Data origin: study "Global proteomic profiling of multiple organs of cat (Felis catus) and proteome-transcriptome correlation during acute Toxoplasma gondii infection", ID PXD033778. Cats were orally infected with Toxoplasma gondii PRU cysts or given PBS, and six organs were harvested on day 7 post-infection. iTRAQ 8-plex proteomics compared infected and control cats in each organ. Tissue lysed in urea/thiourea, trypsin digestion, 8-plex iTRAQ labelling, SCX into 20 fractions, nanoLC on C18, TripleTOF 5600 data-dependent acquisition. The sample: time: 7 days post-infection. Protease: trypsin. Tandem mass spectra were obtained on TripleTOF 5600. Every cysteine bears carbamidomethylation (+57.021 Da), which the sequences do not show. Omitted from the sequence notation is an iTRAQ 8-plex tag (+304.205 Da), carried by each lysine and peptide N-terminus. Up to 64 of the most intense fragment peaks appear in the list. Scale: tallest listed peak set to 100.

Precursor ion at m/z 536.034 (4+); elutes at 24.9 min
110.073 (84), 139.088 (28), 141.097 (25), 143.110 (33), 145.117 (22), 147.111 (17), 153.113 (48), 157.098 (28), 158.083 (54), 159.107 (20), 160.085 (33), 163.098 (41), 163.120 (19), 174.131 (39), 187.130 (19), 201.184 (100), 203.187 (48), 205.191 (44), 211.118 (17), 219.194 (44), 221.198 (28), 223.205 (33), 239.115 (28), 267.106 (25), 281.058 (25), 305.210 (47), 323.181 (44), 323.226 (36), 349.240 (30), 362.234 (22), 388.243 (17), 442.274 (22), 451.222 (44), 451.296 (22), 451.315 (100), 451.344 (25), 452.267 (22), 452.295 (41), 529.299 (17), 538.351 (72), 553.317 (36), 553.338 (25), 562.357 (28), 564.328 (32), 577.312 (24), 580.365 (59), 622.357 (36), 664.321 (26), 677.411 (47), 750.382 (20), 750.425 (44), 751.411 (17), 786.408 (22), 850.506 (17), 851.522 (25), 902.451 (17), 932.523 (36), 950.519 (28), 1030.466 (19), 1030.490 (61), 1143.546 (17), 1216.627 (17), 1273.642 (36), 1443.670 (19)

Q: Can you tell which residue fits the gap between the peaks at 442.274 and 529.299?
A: The residue matching the gap of 87.025 is serine (S), residue mass 87.032.

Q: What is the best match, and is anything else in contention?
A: HSEQDELM(ox)VDVSK
How sure: 99%

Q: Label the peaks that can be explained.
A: 451.315: y1, 110.073: immonium H, 538.351: y2, 451.222: b5++, 851.522: y5, 442.274: b1, 786.408: b4, 1030.466: b6, 1143.546: b7, 529.299: b2

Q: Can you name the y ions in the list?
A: y1, y2 and y5.

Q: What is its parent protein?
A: SH3 domain-containing protein (MIA2, A0ABI7WZ61), residues 765 to 777.